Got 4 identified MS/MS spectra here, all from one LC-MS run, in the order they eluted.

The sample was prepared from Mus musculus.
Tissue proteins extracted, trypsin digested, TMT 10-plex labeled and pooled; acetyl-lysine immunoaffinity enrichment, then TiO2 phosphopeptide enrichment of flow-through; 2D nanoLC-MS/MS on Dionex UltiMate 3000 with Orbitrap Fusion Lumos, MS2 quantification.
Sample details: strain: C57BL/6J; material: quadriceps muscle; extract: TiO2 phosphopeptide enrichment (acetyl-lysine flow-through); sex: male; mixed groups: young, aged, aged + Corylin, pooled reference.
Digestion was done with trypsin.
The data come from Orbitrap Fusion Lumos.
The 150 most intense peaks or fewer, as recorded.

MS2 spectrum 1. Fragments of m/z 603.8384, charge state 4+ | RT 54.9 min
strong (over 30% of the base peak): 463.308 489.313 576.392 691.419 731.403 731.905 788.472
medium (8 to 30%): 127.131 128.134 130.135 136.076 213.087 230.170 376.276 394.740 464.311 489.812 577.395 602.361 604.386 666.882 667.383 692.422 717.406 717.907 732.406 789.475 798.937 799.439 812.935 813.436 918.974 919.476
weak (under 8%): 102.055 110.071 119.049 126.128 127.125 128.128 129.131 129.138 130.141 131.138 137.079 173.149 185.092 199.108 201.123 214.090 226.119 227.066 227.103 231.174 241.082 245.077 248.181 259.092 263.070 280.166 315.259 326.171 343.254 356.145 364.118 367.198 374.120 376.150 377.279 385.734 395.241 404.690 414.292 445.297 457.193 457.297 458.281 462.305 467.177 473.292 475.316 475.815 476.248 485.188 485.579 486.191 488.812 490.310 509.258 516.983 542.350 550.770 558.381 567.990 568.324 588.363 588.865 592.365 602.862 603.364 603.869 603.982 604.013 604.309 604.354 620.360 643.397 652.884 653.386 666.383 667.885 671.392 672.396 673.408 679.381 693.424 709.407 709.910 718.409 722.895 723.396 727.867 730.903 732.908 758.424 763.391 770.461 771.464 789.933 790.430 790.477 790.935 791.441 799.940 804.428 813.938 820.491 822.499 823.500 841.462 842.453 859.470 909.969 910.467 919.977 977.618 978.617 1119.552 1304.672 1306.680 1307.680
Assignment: (+229.16)-LNYK(+229.16)PQ(+0.98)EEYPDLSK(+229.16), probability 0.95
Peak annotations:
| m/z | ion |
|---|---|
| 731.403 | b8^2 |
| 731.905 | b8^2+i |
| 463.308 | y2 |
| 489.313 | b4^2 |
| 576.392 | y3 |
| 788.472 | y5 |
| 691.419 | y4 |
| 136.076 | Imm-Y |
| 812.935 | b9^2 |
| 666.882 | b7^2 |
| 813.436 | b9^2+i |
| 376.276 | y1 |
| 213.087 | int PD |
| 919.476 | b11^2+i |
| 230.170 | intact tag |
| 918.974 | b11^2 |
| 489.812 | b4^2+i |
| 394.740 | y5^2 |
| 667.383 | b7^2+i |
| 732.406 | b8^2+2i |
| 127.131 | reporter |
| 789.475 | y5+i |
| 464.311 | y2+i |
| 692.422 | y4+i |
| 128.134 | reporter |
| 577.395 | y3+i |
| 130.135 | reporter |
| 813.938 | b9^2+2i |
| 126.128 | reporter |
| 130.141 | reporter |
| 919.977 | b11^2+2i |
| 131.138 | reporter |
| 185.092 | int PD-CO |
| 128.128 | reporter |
| 129.138 | reporter |
| 127.125 | reporter |
| 395.241 | y5^2+i |
| 129.131 | reporter |
| 490.310 | b4^2+2i |
| 343.254 | b1 |
| 667.885 | b7^2+2i |
| 356.145 | int PQ(+0.98)E |
| 326.171 | int PDL |
| 485.188 | int PQ(+0.98)EE |
| 457.297 | b2 |
| 770.461 | y5-H2O |
| 227.103 | int PQ(+0.98) |
| 377.279 | y1+i |
| 673.408 | y4-H2O |
| 102.055 | Imm-E |
| 385.734 | y5-H2O^2 |
| 259.092 | int Q(+0.98)E |
| 137.079 | Imm-Y+i |
| 201.123 | int LS |
| 241.082 | int Q(+0.98)E-H2O |
| 315.259 | a1 |
| 977.618 | b4 |
| 722.895 | b8-NH3^2 |
| 376.150 | int YPD |
| 558.381 | y3-H2O |
| 771.464 | y5-H2O+i |
| 620.360 | b3 |
| 199.108 | int PQ(+0.98)-CO |
| 978.617 | b4+i |
| 804.428 | b9-NH3^2 |
| 214.090 | int PD+i |
| 910.467 | b11-H2O^2+i |
| 445.297 | y2-H2O |
| 231.174 | intact tag+i |
| 723.396 | b8-NH3^2+i |
| 732.908 | b8^2+3i |
| 909.969 | b11-H2O^2 |
| 790.477 | y5+2i |
| 693.424 | y4+2i |
| 486.191 | int PQ(+0.98)EE+i |
| 592.365 | a3 |

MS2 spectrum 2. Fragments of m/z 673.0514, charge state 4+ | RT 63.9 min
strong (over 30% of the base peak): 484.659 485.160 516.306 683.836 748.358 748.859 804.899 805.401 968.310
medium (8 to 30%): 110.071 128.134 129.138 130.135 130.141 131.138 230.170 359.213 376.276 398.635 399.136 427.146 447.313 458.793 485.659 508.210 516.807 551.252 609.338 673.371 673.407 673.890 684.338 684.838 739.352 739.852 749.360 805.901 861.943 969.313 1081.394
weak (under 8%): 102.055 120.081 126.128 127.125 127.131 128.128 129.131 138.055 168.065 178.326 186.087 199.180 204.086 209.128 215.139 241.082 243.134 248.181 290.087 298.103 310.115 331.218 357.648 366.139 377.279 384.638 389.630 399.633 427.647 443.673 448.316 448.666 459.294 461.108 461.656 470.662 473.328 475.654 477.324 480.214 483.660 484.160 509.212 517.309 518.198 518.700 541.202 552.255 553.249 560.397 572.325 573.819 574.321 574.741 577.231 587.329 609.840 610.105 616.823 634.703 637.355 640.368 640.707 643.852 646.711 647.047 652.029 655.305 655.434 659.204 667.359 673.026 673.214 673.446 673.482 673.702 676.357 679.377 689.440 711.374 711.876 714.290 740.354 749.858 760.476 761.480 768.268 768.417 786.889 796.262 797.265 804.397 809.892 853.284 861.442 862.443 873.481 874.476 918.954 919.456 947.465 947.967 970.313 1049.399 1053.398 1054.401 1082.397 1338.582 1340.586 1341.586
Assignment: (+229.16)-EC(+45.99)C(+47.98)HGDLLEC(+45.99)ADDRAELAK(+229.16), probability 0.90
Peak annotations:
| m/z | ion |
|---|---|
| 484.659 | b6^2 |
| 748.358 | y11^2 |
| 748.859 | y11^2+i |
| 683.836 | y10^2 |
| 968.310 | b6 |
| 485.160 | b6^2+i |
| 516.306 | y7^2 |
| 804.899 | y12^2 |
| 805.401 | y12^2+i |
| 684.338 | y10^2+i |
| 398.635 | b4^2 |
| 230.170 | intact tag |
| 749.360 | y11^2+2i |
| 516.807 | y7^2+i |
| 376.276 | y1 |
| 969.313 | b6+i |
| 458.793 | y6^2 |
| 739.352 | y11-H2O^2 |
| 485.659 | b6^2+2i |
| 110.071 | Imm-H |
| 508.210 | b2 |
| 861.943 | y13^2+i |
| 609.338 | y9^2 |
| 1081.394 | b7 |
| 447.313 | y2 |
| 805.901 | y12^2+2i |
| 131.138 | reporter |
| 739.852 | y11-H2O^2+i |
| 427.146 | b5^2 |
| 130.141 | reporter |
| 359.213 | b1 |
| 129.138 | reporter |
| 684.838 | y10^2+2i |
| 399.136 | b4^2+i |
| 128.134 | reporter |
| 130.135 | reporter |
| 127.131 | reporter |
| 560.397 | y3 |
| 126.128 | reporter |
| 861.442 | y13^2 |
| 127.125 | reporter |
| 128.128 | reporter |
| 129.131 | reporter |
| 760.476 | y5 |
| 1082.397 | b7+i |
| 475.654 | b6-H2O^2 |
| 573.819 | y8^2 |
| 659.204 | b3 |
| 947.967 | y15^2+i |
| 970.313 | b6+2i |
| 609.840 | y9^2+i |
| 461.108 | int C(+47.98)HGD |
| 427.647 | b5^2+i |
| 459.294 | y6^2+i |
| 796.262 | b4 |
| 740.354 | y11-H2O^2+2i |
| 689.440 | y4 |
| 862.443 | y13^2+2i |
| 947.465 | y15^2 |
| 574.321 | y8^2+i |
| 1053.398 | a7 |
| 853.284 | b5 |
| 918.954 | y14^2 |
| 919.456 | y14^2+i |
| 517.309 | y7^2+2i |
| 102.055 | Imm-E |
| 243.134 | int LE |
| 310.115 | int HGD |
| 541.202 | b7^2 |
| 377.279 | y1+i |
| 480.214 | a2 |
| 509.212 | b2+i |
| 448.316 | y2+i |
| 331.218 | a1 |
| 749.858 | y11^2+3i |
| 1054.401 | a7+i |
| 215.139 | int LE-CO |
| 797.265 | b4+i |
| 768.268 | a4 |
| 761.480 | y5+i |
| 389.630 | b4-H2O^2 |

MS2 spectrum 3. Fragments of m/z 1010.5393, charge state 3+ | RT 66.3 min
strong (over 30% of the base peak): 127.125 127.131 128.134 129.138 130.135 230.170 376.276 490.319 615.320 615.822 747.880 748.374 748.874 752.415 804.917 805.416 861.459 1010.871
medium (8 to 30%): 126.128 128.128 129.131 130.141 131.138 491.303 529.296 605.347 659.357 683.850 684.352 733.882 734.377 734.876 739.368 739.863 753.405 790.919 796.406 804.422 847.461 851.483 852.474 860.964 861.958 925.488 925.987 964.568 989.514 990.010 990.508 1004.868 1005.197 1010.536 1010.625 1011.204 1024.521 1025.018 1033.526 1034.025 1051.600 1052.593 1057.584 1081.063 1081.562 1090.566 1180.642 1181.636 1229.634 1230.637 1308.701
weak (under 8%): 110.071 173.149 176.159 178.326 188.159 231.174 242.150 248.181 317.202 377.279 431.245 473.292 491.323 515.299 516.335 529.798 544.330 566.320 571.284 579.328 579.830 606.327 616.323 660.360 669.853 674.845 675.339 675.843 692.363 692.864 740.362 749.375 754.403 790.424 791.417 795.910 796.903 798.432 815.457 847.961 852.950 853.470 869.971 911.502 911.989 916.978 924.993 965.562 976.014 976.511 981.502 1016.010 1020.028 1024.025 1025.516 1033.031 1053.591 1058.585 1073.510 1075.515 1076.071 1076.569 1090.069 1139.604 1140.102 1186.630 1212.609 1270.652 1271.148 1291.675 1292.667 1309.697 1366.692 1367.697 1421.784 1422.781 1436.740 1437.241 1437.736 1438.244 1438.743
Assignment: (+229.16)-SNIDRLEGDHQ(+0.98)LLQESLVFDNK(+229.16), probability 0.95
Peak annotations:
| m/z | ion |
|---|---|
| 615.320 | b9^2 |
| 748.374 | b11^2 |
| 230.170 | intact tag |
| 615.822 | b9^2+i |
| 804.917 | b12^2 |
| 490.319 | y2 |
| 752.415 | y4 |
| 376.276 | y1 |
| 748.874 | b11^2+i |
| 805.416 | b12^2+i |
| 127.131 | reporter |
| 129.138 | reporter |
| 128.134 | reporter |
| 861.459 | b13^2 |
| 130.135 | reporter |
| 127.125 | reporter |
| 126.128 | reporter |
| 130.141 | reporter |
| 659.357 | b4 |
| 128.128 | reporter |
| 131.138 | reporter |
| 1229.634 | b9 |
| 851.483 | y5 |
| 683.850 | b10^2 |
| 129.131 | reporter |
| 1024.521 | b16-H2O^2 |
| 925.488 | b14^2 |
| 1025.018 | b16-H2O^2+i |
| 861.958 | b13^2+i |
| 990.508 | b15^2+i |
| 925.987 | b14^2+i |
| 990.010 | b15^2 |
| 605.347 | y3 |
| 684.352 | b10^2+i |
| 1051.600 | y7 |
| 1004.868 | p-NH3^3 |
| 1230.637 | b9+i |
| 1005.197 | p-NH3^3+i |
| 1033.526 | b16^2 |
| 1034.025 | b16^2+i |
| 739.863 | b11-NH3^2 |
| 964.568 | y6 |
| 1081.562 | b17-H2O^2+i |
| 1010.536 | p^3 |
| 529.296 | b7^2 |
| 1181.636 | y8+i |
| 1180.642 | y8 |
| 1057.584 | b7 |
| 739.368 | b11-H2O^2 |
| 1090.566 | b17^2+i |
| 796.406 | b12-NH3^2 |
| 1081.063 | b17-H2O^2 |
| 1308.701 | y9 |
| 1090.069 | b17^2 |
| 110.071 | Imm-H |
| 1212.609 | b9-NH3 |
| 1309.697 | y9+i |
| 675.339 | b10-NH3^2 |
| 1140.102 | b18^2+i |
| 1422.781 | y10+i |
| 431.245 | b2 |
| 795.910 | b12-H2O^2 |
| 317.202 | b1 |
| 916.978 | b14-NH3^2 |
| 660.360 | b4+i |
| 491.323 | y2+i |
| 616.323 | b9^2+2i |
| 377.279 | y1+i |
| 1139.604 | b18^2 |
| 1025.516 | b16-H2O^2+2i |
| 473.292 | y2-NH3 |
| 981.502 | b15-NH3^2 |
| 796.903 | b12-NH3^2+i |
| 740.362 | b11-NH3^2+i |
| 852.950 | b13-NH3^2 |
| 544.330 | b3 |
| 1366.692 | b10 |
| 1271.148 | b20^2+i |
| 529.798 | b7^2+i |
| 1291.675 | y9-NH3 |
| 798.432 | b5-NH3 |
| 1421.784 | y10 |
| 1367.697 | b10+i |
| 242.150 | int LQ |
| 1270.652 | b20^2 |
| 749.375 | b11^2+2i |
| 815.457 | b5 |
| 674.845 | b10-H2O^2 |
| 231.174 | intact tag+i |
| 675.843 | b10-NH3^2+i |
| 1058.585 | b7+i |
| 516.335 | a3 |

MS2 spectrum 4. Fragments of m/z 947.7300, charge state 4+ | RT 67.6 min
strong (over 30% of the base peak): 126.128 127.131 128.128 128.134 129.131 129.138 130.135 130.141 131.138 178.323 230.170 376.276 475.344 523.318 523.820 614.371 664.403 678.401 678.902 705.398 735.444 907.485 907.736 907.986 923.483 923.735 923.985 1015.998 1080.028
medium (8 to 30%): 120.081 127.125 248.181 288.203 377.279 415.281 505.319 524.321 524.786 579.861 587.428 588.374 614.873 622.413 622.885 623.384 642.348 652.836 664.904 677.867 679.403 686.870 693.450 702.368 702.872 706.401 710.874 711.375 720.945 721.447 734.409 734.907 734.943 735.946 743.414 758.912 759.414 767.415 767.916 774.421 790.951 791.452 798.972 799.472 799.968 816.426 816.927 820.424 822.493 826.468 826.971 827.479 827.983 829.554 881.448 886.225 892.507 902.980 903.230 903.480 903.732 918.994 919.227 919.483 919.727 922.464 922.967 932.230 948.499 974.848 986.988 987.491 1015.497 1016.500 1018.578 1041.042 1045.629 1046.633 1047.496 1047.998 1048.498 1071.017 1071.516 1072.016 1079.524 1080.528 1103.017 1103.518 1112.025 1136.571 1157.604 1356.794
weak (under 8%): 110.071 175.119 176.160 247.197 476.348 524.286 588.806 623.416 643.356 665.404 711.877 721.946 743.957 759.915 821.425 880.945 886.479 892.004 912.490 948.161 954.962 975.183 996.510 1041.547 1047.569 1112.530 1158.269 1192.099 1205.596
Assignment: (+229.16)-K(+229.16)LETDIS(+79.97)QIQGEM(+15.99)EDIVQEARN(+0.98)AEEK(+229.16), probability 0.90
Peak annotations:
| m/z | ion |
|---|---|
| 523.318 | b5^2 |
| 376.276 | y1 |
| 705.398 | y4 |
| 678.401 | b8-H3PO4^2 |
| 230.170 | intact tag |
| 678.902 | b8-H3PO4^2+i |
| 523.820 | b5^2+i |
| 1015.998 | y16-CH4SO^2+i |
| 128.134 | reporter |
| 131.138 | reporter |
| 130.141 | reporter |
| 127.131 | reporter |
| 129.138 | reporter |
| 130.135 | reporter |
| 126.128 | reporter |
| 128.128 | reporter |
| 614.371 | b7-H3PO4^2 |
| 129.131 | reporter |
| 735.444 | b9-H3PO4^2+i |
| 127.125 | reporter |
| 706.401 | y4+i |
| 759.414 | y11^2+i |
| 1016.500 | y16-CH4SO^2+2i |
| 1015.497 | y16-CH4SO^2 |
| 758.912 | y11^2 |
| 799.472 | b10-H3PO4^2+i |
| 614.873 | b7-H3PO4^2+i |
| 734.943 | b9-H3PO4^2 |
| 798.972 | b10-H3PO4^2 |
| 1045.629 | b5 |
| 415.281 | b3^2 |
| 679.403 | b8-H3PO4^2+2i |
| 820.424 | y5 |
| 892.507 | b12-H3PO4^2+i |
| 505.319 | y2 |
| 1103.518 | y17-NH3^2+i |
| 579.861 | b6^2 |
| 1046.633 | b5+i |
| 377.279 | y1+i |
| 816.927 | y12^2+i |
| 799.968 | b10-H3PO4^2+2i |
| 881.448 | y13^2+i |
| 1047.496 | y16^2 |
| 587.428 | b1 |
| 735.946 | b9-H3PO4^2+2i |
| 702.872 | y10^2+i |
| 1103.017 | y17-NH3^2 |
| 652.836 | y9^2 |
| 702.368 | y10^2 |
| 524.321 | b5^2+2i |
| 524.786 | y7^2+i |
| 816.426 | y12^2 |
| 829.554 | b3 |
| 524.286 | y7^2 |
| 892.004 | b12-H3PO4^2 |
| 759.915 | y11^2+2i |
| 880.945 | y13^2 |
| 821.425 | y5+i |
| 1047.569 | y7 |
| 588.806 | y8^2 |